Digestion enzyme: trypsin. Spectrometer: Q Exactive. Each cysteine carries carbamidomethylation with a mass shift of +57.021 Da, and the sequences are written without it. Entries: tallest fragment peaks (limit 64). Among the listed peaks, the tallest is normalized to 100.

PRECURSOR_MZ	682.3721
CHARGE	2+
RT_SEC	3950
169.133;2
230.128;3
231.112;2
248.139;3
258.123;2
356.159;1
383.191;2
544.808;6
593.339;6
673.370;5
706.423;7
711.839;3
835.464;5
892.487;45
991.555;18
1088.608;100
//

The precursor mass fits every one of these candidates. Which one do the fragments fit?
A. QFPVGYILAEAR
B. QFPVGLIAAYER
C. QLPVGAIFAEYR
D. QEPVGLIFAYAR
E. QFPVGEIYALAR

E fits best. Counting the matched b and y ions gives 5 for A, 5 for B, 0 for C, 0 for D and 7 for E.

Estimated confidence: very high
Matched peaks: 593.339: y5+ | 706.423: y6+ | 835.464: y7+ | 892.487: y8+ | 991.555: y9+ | 1088.608: y10+ | 544.808: y10++ | 258.123: b2-H2O+ | 356.159: b3-NH3+ | 248.139: a2+ | 673.370: precursor-H2O++ | 383.191: internal PVGE